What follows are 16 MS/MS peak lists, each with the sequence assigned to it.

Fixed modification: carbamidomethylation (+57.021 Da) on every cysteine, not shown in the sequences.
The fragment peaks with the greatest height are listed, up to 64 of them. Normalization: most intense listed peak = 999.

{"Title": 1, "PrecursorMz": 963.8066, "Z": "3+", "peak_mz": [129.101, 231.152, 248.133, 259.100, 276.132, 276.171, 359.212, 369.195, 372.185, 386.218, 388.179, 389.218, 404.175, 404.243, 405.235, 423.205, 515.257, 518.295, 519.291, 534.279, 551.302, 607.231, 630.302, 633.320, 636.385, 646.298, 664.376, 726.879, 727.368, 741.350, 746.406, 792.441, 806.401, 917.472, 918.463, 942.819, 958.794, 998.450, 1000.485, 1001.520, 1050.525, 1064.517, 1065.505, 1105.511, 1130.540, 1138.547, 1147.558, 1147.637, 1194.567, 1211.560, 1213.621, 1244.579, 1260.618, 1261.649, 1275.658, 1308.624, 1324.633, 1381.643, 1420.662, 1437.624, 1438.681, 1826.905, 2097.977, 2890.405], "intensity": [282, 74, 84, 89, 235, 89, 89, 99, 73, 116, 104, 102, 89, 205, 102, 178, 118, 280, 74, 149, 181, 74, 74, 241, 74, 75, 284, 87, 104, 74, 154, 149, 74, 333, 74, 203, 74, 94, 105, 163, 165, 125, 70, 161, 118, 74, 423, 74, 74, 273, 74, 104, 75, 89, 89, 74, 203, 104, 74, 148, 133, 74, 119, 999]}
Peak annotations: 404.243 y4; 518.295 y5; 633.320 y6; 746.406 y7; 917.472 y9; 1064.517 y10; 1211.560 y11; 1324.633 y12; 726.879 y13^2+; 2097.977 y20; 276.171 b2; 551.302 b4; 664.376 b5; 792.441 b6; 129.101 y1-H2O; 1194.567 y11-NH3; 386.218 b3-H2O; 534.279 b4-NH3; 1420.662 b13-NH3; 636.385 a5; 372.185 internal NSGL; 389.218 internal QFI; 423.205 internal FQF
Peptide candidates:
1) KFQFIQGAEESGDKIFM[Oxidation]GNLDNSGLK (confidence 99%)
Modified residues: oxidation on M17
Matched intensity: 42%

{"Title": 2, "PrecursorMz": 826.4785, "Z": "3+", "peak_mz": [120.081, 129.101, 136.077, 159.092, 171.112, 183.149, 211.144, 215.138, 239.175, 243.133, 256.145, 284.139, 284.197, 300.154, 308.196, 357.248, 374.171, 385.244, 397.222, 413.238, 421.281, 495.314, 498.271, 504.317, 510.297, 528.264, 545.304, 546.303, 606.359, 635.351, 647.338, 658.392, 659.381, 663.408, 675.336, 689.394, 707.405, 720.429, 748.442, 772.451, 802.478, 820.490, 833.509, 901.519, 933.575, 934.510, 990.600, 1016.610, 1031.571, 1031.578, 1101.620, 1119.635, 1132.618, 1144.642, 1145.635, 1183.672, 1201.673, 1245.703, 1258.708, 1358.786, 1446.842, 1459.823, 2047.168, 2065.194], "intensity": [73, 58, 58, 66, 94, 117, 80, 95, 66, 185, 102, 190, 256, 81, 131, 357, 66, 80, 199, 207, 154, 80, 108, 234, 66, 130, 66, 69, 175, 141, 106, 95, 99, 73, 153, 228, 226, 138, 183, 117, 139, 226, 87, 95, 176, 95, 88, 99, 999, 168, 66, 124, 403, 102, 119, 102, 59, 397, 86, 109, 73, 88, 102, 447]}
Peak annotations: 357.248 y3; 504.317 y4; 635.351 y5; 748.442 y6; 934.510 y7; 1031.571 y8; 1132.618 y9; 1245.703 y10; 1358.786 y11; 1459.823 y12; 2065.194 y18; 171.112 b2; 284.197 b3; 413.238 b4; 510.297 b5; 720.429 b7; 833.509 b8; 1119.635 b11; 1446.842 b14; 129.101 y1-H2O; 2047.168 y18-H2O; 1145.635 y20-NH3^2+; 1101.620 b11-H2O; 385.244 a4; 183.149 internal PI-CO; 211.144 internal PI; 215.138 internal TI; 243.133 internal LE; 256.145 internal PW-CO; 284.139 internal PW; 308.196 internal PPI; 397.222 internal PWL; 421.281 internal PPIL; 498.271 internal LTPW; 528.264 internal PWLM; 606.359 internal PPILGQ; 120.081 imm(F); 159.092 imm(W)
Peptide candidates:
1) GLLEPPILGQTILTPWLMFPLK (confidence 99%)
Modified residues: none
Matched intensity: 70%

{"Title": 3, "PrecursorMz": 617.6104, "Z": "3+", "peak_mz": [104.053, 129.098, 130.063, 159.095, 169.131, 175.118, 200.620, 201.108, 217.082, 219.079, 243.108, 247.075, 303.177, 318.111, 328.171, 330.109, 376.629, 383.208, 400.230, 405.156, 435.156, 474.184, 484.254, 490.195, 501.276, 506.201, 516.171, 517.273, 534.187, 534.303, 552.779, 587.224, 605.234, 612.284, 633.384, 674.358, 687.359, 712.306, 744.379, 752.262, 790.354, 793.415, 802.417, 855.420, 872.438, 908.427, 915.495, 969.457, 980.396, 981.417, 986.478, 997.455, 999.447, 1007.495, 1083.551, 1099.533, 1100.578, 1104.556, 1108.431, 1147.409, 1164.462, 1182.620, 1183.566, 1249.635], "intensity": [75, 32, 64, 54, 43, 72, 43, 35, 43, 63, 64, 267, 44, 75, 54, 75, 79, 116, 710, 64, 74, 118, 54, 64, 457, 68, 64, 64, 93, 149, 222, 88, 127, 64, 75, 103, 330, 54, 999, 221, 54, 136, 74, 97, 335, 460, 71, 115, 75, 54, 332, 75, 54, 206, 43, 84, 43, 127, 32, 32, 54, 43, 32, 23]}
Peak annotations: 175.118 y1; 303.177 y2; 400.230 y3; 200.620 y3^2+; 501.276 y4; 687.359 y5; 744.379 y6; 872.438 y7; 986.478 y8; 247.075 b2; 318.111 b3; 534.187 b5; 605.234 b6; 752.262 b7; 1164.462 b11; 383.208 y3-NH3; 484.254 y4-NH3; 855.420 y7-NH3; 969.457 y8-NH3; 516.171 b5-H2O; 587.224 b6-H2O; 219.079 a2; 217.082 internal SE; 243.108 internal NQ; 435.156 internal SEAM[Oxidation]; 104.053 imm(M)
Peptide candidates:
1) MDASEAM[Oxidation]INQGWTPQR (confidence 99%)
Modified residues: oxidation on M7
Matched intensity: 61%

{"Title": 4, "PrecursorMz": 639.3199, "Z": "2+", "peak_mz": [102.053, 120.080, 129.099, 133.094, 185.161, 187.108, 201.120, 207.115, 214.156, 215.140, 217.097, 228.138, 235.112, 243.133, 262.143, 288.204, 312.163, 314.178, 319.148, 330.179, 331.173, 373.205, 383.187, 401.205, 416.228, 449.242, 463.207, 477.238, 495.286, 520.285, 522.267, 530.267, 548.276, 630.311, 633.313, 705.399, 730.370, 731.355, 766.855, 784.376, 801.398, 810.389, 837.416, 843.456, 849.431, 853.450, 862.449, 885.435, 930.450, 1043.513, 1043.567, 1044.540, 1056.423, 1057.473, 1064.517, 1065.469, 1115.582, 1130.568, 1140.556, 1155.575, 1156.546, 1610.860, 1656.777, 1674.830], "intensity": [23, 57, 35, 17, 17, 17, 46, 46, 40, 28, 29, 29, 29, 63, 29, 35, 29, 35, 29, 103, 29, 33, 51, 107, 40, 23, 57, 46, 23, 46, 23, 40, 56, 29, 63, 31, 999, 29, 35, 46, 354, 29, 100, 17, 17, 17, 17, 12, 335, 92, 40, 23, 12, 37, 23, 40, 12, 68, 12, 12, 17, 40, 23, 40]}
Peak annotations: 463.207 y3; 633.313 y5; 730.370 y6; 801.398 y7; 401.205 y7^2+; 930.450 y8; 1043.513 y9; 522.267 y9^2+; 1130.568 y10; 235.112 b2; 477.238 b4; 548.276 b5; 784.376 y7-NH3; 217.097 b2-H2O; 330.179 b3-H2O; 530.267 b5-H2O; 207.115 a2; 449.242 a4; 630.311 precursor-H2O^2+; 215.140 internal LE-CO; 243.133 internal LE; 120.080 imm(F)
Peptide candidates:
1) FSLEAPAVQCR (confidence 99%)
Modified residues: only the fixed ones
Matched intensity: 68%

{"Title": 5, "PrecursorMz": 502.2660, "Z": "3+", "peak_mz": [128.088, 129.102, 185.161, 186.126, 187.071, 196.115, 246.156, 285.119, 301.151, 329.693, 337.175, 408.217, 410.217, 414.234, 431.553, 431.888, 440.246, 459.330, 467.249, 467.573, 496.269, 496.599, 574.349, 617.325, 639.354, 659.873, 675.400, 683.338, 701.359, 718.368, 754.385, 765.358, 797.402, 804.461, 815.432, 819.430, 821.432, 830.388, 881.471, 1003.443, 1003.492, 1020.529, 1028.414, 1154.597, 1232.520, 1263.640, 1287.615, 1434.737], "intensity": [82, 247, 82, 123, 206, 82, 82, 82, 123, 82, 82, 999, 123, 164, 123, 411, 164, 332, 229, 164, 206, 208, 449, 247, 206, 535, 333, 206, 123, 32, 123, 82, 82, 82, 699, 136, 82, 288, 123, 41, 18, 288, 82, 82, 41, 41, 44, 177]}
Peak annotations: 459.330 y4; 574.349 y5; 675.400 y6; 804.461 y7; 467.249 y8^2+; 1020.529 y9; 659.873 y12^2+; 440.246 y12^3+; 187.071 b2; 701.359 b7; 830.388 b8; 129.102 y1-H2O; 329.693 y6-NH3^2+; 1003.492 y9-NH3; 683.338 b7-H2O; 496.269 precursor-H2O^3+; 496.599 precursor-NH3^3+; 301.151 internal DGK; 414.234 internal DGKI
Peptide candidates:
1) ADGKISEETDAKLK (confidence 99%)
Modified residues: none
Matched intensity: 47%

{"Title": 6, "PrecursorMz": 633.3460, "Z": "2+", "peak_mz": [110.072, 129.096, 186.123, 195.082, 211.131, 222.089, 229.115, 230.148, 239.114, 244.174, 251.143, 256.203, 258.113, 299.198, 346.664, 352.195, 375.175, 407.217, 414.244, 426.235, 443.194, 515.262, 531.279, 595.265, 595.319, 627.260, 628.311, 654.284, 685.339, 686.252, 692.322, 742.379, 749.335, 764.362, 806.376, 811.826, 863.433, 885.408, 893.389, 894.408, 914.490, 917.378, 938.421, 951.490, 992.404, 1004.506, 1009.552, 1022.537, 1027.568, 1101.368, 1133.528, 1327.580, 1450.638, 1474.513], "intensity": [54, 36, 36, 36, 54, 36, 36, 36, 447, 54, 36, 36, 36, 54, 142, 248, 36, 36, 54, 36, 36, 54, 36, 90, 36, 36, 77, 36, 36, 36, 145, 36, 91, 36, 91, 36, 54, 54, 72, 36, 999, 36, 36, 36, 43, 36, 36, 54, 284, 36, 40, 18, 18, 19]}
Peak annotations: 914.490 y9; 1027.568 y10; 239.114 b2; 352.195 b3; 951.490 b9; 1022.537 b10; 1009.552 y10-H2O; 1004.506 b10-H2O; 426.235 internal PISQ; 110.072 imm(H)
Peptide candidates:
1) THLPISQSSAPK (confidence 90%)
Modified residues: none
Matched intensity: 51%

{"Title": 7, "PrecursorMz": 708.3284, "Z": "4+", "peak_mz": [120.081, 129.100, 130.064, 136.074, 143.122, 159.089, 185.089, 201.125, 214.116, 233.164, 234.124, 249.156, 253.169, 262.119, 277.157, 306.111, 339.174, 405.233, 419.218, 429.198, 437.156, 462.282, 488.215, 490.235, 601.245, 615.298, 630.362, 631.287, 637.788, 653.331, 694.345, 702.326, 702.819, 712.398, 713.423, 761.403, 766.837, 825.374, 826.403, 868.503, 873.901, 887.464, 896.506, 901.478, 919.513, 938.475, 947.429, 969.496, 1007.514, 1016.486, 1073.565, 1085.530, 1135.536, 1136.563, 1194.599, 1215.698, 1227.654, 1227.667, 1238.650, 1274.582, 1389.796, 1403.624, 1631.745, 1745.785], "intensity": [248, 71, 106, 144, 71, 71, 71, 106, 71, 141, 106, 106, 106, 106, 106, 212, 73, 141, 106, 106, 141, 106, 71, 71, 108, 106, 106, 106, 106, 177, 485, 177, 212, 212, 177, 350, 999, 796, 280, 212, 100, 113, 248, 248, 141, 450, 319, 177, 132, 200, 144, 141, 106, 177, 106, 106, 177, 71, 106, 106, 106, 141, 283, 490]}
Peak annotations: 694.345 y6; 825.374 y7; 938.475 y8; 1085.530 y9; 901.478 b8; 1016.486 b9; 1274.582 b11; 637.788 b11^2+; 1403.624 b12; 702.326 b12^2+; 766.837 b13^2+; 1631.745 b14; 1745.785 b15; 201.125 internal LS; 234.124 internal NF-CO; 262.119 internal NF; 306.111 internal SM[Oxidation]A; 437.156 internal MSM[Oxidation]A; 490.235 internal EVNF; 120.081 imm(F)
Peptide candidates:
1) GLLSHQHQDEEEEVNFLMSM[Oxidation]ALEK (confidence 90%)
Modified residues: oxidation on M20
Matched intensity: 48%

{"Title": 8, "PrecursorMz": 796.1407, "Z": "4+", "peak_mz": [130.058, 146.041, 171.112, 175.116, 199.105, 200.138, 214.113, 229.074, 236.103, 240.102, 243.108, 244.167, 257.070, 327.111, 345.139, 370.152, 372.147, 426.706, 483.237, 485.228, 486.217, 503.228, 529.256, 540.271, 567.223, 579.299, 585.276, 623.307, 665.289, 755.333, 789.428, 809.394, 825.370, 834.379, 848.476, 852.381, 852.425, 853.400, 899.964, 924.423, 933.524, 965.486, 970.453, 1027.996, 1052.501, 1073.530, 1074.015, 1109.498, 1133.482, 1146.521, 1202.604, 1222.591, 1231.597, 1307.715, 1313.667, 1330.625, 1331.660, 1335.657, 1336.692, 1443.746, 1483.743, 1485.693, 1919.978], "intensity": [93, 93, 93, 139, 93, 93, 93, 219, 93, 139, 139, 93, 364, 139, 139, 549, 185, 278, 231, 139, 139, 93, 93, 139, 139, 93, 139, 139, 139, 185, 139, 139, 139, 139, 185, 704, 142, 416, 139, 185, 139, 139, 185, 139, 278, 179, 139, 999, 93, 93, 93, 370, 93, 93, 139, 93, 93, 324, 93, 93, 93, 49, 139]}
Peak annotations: 755.333 y6; 852.381 y7; 426.706 y7^2+; 965.486 y8; 483.237 y8^2+; 243.108 b2; 372.147 b3; 485.228 b4; 1073.530 b18^2+; 834.379 y7-H2O; 345.139 internal EQS
Peptide candidates:
1) NQEIEDKIKEEQSLLSTCALPSCYPTK (confidence 90%)
Modified residues: only the fixed ones
Matched intensity: 22%

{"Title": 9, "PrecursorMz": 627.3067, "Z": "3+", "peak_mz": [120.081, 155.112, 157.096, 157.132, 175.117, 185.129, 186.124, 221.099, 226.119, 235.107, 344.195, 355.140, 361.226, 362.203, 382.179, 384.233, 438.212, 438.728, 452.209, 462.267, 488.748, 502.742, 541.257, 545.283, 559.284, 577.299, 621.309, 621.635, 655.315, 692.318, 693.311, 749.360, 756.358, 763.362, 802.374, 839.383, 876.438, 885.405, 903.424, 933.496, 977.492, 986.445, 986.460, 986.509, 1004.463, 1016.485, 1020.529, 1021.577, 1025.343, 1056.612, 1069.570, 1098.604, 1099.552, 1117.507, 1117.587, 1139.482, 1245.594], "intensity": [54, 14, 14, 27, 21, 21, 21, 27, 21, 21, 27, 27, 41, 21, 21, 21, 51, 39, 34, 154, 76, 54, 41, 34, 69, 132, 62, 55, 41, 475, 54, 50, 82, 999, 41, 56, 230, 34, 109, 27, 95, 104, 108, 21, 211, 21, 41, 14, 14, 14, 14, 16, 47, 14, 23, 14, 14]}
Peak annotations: 175.117 y1; 361.226 y3; 462.267 y4; 577.299 y5; 692.318 y6; 763.362 y7; 382.179 y7^2+; 876.438 y8; 438.728 y8^2+; 977.492 y9; 756.358 b7; 903.424 b8; 452.209 b8^2+; 1004.463 b9; 502.742 b9^2+; 559.284 b10^2+; 344.195 y3-NH3; 885.405 b8-H2O; 986.460 b9-H2O; 1099.552 b10-H2O; 621.309 precursor-H2O^3+; 621.635 precursor-NH3^3+; 185.129 internal IA; 186.124 internal GK; 120.081 imm(F)
Peptide candidates:
1) TPGKQEDFTIADDTSVR (confidence 99%)
Modified residues: none
Matched intensity: 76%

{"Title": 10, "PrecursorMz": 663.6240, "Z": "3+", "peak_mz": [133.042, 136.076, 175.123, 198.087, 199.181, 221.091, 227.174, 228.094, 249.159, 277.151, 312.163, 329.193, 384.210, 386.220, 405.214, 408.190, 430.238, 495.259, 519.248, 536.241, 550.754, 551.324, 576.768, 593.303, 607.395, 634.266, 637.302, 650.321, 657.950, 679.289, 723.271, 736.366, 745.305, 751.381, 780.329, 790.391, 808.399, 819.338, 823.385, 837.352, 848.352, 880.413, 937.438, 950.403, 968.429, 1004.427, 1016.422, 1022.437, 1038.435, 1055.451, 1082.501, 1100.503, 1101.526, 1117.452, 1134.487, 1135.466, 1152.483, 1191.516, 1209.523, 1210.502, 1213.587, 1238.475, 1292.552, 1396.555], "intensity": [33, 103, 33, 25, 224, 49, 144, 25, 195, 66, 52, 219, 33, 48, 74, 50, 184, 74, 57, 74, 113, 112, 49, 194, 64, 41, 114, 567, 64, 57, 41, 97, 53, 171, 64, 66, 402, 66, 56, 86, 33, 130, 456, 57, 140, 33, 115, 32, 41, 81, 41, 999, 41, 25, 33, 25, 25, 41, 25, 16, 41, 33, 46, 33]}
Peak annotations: 329.193 y3; 430.238 y4; 593.303 y5; 650.321 y6; 751.381 y7; 808.399 y8; 968.429 y9; 1055.451 y10; 1152.483 y11; 576.768 y11^2+; 1209.523 y12; 277.151 b2; 405.214 b3; 519.248 b5; 679.289 b6; 780.329 b7; 837.352 b8; 1238.475 b12; 1396.555 b14; 312.163 y3-NH3; 790.391 y8-H2O; 950.403 y9-H2O; 1038.435 y10-NH3; 1134.487 y11-H2O; 1135.466 y11-NH3; 1191.516 y12-H2O; 1292.552 y13-H2O; 848.352 y17-NH3^2+; 819.338 b8-H2O; 1004.427 b10-NH3; 249.159 a2; 657.950 precursor-NH3^3+; 221.091 internal GY; 133.042 imm(C(cam)); 136.076 imm(Y)
Peptide candidates:
1) LYQGGCTGPSCGTGYTPGR (confidence 99%)
Modified residues: only the fixed ones
Matched intensity: 51%

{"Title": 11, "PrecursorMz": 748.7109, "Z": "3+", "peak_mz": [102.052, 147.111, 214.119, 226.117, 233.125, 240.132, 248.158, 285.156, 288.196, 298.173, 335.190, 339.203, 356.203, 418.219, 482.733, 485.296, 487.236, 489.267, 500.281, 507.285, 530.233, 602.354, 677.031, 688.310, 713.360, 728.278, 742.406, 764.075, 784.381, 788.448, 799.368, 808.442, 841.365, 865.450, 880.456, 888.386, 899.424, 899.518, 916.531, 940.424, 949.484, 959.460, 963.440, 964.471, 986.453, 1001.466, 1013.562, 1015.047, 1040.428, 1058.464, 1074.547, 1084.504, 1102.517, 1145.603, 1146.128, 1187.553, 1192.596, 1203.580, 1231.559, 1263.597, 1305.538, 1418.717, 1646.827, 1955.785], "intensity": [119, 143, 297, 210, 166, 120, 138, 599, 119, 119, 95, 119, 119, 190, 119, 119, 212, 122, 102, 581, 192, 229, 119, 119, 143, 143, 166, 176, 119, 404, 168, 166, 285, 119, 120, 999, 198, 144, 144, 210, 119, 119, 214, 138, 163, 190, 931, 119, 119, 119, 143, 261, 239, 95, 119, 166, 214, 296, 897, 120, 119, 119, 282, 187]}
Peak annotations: 147.111 y1; 489.267 y5; 602.354 y6; 788.448 y8; 1013.562 y10; 507.285 y10^2+; 888.386 b7; 1001.466 b8; 1102.517 b9; 1231.559 b10; 1084.504 b9-H2O; 214.119 internal AAA
Peptide candidates:
1) VWSRDEDITEPQSVLAAAEK (confidence 90%)
Modified residues: none
Matched intensity: 39%

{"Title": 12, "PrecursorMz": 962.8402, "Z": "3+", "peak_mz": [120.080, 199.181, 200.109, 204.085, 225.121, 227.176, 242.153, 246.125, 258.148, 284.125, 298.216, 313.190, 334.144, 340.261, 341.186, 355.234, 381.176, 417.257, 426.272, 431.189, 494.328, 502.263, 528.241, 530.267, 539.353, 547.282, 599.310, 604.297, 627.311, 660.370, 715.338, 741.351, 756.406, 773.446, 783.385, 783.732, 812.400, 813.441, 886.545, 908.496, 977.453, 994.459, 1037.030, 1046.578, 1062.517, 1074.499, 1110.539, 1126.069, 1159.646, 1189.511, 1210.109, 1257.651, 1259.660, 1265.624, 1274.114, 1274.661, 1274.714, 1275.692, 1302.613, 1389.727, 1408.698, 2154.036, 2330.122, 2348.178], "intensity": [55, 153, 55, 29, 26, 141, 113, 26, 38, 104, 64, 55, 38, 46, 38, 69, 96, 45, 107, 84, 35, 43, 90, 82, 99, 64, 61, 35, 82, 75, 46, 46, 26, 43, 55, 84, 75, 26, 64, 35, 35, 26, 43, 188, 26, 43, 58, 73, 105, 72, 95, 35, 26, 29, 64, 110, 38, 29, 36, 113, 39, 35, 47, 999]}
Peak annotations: 547.282 y4; 660.370 y5; 773.446 y6; 886.545 y7; 1046.578 y8; 1159.646 y9; 1274.661 y10; 1389.727 y11; 2154.036 y18; 1126.069 y19^2+; 2348.178 y20; 1210.109 y21^2+; 1274.114 y22^2+; 227.176 b2; 340.261 b3; 539.353 b5; 258.148 y2-H2O; 530.267 y4-NH3; 1257.651 y10-NH3; 2330.122 y20-H2O; 1265.624 y22-NH3^2+; 199.181 a2; 284.125 internal PGE; 313.190 internal IQA; 355.234 internal LIQ; 381.176 internal PPGE; 426.272 internal LIQA; 627.311 internal PPGEFV; 120.080 imm(F)
Peptide candidates:
1) LLIQAPPGEFVNAFDDLCLLIRDEK (confidence 99%)
Modified residues: only the fixed ones
Matched intensity: 67%

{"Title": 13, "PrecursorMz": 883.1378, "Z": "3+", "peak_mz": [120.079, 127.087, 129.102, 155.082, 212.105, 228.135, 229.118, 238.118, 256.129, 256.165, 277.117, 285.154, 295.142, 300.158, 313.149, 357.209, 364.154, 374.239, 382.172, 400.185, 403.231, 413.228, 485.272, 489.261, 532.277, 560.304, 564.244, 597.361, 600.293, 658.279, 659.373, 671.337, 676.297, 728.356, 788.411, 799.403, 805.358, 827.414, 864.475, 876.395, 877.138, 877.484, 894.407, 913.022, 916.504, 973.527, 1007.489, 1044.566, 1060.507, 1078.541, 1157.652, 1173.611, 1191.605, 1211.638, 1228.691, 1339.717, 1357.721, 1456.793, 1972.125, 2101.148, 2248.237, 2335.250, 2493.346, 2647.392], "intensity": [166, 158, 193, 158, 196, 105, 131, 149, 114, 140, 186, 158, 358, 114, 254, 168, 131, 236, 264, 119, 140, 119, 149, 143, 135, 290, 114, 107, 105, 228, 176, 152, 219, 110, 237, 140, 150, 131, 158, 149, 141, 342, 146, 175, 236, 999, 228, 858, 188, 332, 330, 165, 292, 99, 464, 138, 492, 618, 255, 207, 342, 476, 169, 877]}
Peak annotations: 374.239 y3; 489.261 y4; 560.304 y5; 659.373 y6; 788.411 y7; 916.504 y8; 973.527 y9; 1044.566 y10; 1157.652 y11; 1228.691 y12; 1357.721 y13; 1456.793 y14; 913.022 y18^2+; 1972.125 y19; 2101.148 y20; 2248.237 y21; 2335.250 y22; 2493.346 y24; 155.082 b2; 212.105 b3; 313.149 b4; 400.185 b5; 676.297 b7; 894.407 b9; 1007.489 b10; 1078.541 b11; 1191.605 b12; 129.102 y1-H2O; 357.209 y3-NH3; 1339.717 y13-H2O; 295.142 b4-H2O; 382.172 b5-H2O; 658.279 b7-H2O; 805.358 b8-H2O; 876.395 b9-H2O; 1060.507 b11-H2O; 1173.611 b12-H2O; 127.087 a2; 285.154 a4; 877.138 precursor-H2O^3+; 2647.392 precursor; 228.135 internal QV; 229.118 internal VE; 238.118 internal PGT-H2O; 256.129 internal PGT; 256.165 internal ALA; 277.117 internal FE; 300.158 internal VEA; 364.154 internal SFE; 403.231 internal FALA; 120.079 imm(F)
Peptide candidates:
1) GPGTSFEFALAIVEALAGKEVADQVK (confidence 99%)
Modified residues: none
Matched intensity: 88%

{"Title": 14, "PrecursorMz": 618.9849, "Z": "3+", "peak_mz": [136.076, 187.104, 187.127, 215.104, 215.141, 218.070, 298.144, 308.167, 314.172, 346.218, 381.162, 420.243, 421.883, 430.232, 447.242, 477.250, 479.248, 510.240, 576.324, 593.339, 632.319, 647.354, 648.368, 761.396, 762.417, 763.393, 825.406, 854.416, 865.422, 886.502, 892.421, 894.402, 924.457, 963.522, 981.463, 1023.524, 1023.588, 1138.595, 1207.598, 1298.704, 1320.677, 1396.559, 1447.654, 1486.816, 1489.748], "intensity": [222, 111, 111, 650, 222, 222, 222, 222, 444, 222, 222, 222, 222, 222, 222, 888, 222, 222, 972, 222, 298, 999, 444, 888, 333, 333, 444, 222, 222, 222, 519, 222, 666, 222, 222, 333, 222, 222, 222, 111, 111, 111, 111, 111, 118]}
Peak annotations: 477.250 y4; 576.324 y5; 647.354 y6; 761.396 y7; 892.421 y8; 1207.598 y11; 1320.677 y12; 648.368 b5; 763.393 b6; 963.522 b8; 136.076 imm(Y)
Peptide candidates:
1) YDKKIDSLMNAVGCLK (confidence 99%)
Modified residues: only the fixed ones
Matched intensity: 41%

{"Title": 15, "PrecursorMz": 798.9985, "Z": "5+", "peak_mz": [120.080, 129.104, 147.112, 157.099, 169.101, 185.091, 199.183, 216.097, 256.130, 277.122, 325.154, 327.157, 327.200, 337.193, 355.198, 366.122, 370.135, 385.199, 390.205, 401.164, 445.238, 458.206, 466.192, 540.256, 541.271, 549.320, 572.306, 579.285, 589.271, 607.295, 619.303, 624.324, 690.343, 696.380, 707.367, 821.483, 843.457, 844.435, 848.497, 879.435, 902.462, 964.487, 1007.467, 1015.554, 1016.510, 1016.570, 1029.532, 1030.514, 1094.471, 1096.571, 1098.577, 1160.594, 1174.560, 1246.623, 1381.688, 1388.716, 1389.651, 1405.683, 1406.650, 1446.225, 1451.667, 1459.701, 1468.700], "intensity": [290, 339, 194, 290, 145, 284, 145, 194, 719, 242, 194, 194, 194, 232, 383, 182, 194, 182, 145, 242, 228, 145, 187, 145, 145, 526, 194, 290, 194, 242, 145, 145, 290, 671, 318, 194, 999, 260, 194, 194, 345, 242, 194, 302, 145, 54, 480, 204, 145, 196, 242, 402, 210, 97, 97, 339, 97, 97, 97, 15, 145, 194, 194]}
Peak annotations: 549.320 y4; 696.380 y5; 843.457 y6; 1029.532 y8; 1160.594 y9; 1388.716 y11; 185.091 b2; 256.130 b3; 355.198 b4; 337.193 b4-H2O; 157.099 a2; 120.080 imm(F)
Peptide candidates:
1) SPAVSDESSLKPPHVGGDQEEAEKKDLMSVFFNFIR (confidence 90%)
Modified residues: none
Matched intensity: 37%

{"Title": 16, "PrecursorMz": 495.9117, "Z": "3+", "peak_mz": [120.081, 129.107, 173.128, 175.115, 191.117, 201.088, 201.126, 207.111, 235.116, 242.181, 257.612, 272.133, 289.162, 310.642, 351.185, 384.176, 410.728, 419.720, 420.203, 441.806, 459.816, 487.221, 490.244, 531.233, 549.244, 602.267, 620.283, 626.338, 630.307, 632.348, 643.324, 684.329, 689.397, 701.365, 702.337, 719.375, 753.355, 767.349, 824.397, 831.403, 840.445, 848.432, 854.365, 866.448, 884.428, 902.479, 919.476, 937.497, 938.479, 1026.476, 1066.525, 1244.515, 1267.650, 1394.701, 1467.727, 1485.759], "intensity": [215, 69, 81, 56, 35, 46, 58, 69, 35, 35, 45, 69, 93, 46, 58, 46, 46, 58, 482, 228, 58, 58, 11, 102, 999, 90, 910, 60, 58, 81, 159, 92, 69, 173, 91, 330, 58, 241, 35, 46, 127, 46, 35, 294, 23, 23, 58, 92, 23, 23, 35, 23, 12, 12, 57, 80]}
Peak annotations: 289.162 y2; 420.203 y3; 549.244 y4; 620.283 y5; 310.642 y5^2+; 767.349 y6; 384.176 y6^2+; 632.348 b5; 719.375 b6; 866.448 b7; 1066.525 b9; 272.133 y2-NH3; 531.233 y4-H2O; 602.267 y5-H2O; 701.365 b6-H2O; 702.337 b6-NH3; 351.185 b6-H2O^2+; 848.432 b7-H2O; 919.476 b8-H2O; 490.244 precursor-NH3^3+; 201.088 internal AE; 120.081 imm(F)
Peptide candidates:
1) LKFNESFAEMNR (confidence 99%)
Modified residues: none
Matched intensity: 69%

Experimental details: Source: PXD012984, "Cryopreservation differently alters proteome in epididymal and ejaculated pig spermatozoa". Sample from Sus scrofa domesticus. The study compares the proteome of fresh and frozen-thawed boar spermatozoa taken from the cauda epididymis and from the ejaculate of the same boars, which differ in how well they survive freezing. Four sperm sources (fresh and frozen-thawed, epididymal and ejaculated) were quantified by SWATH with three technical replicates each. Recorded for this sample: material: spermatozoa. The protease used was trypsin. Acquisition was done on TripleTOF 5600.